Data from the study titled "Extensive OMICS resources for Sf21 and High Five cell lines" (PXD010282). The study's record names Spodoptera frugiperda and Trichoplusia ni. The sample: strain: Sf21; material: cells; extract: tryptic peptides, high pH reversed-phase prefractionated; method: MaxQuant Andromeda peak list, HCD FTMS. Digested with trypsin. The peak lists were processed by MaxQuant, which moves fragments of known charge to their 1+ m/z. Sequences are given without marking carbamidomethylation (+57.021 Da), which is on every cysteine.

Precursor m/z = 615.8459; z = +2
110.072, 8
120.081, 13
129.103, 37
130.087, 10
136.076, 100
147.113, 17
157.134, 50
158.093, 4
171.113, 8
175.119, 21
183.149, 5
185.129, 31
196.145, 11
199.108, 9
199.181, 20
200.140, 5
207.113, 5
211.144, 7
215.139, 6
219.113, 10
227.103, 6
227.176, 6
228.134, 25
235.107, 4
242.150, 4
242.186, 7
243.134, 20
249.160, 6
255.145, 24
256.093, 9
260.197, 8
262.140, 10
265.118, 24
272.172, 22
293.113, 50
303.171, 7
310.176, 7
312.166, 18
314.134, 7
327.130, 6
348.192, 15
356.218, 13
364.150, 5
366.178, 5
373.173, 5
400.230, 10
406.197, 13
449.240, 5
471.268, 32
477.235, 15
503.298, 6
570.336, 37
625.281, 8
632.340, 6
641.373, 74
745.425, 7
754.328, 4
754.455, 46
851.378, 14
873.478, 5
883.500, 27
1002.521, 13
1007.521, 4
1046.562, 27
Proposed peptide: AIYEIAVAQPR
Conf.: 0.99
Modifications: none; Error: +0.3 ppm
Labelled peaks:
y1: 175.119
y2: 272.172
y3: 400.230
y4: 471.268
y5: 570.336
y6: 641.373
y7: 754.455
y8: 883.500
y9: 1046.562
b2: 185.129
b3: 348.192
b4: 477.235
y1-NH3: 158.093
y2-NH3: 255.145
a2: 157.134
a4: 449.240
int(AV): 171.113
int(EI-CO): 215.139
int(AVA): 242.150
int(EI): 243.134
int(YE-CO): 265.118
int(YE): 293.113
int(IYE): 406.197
imm. Y: 136.076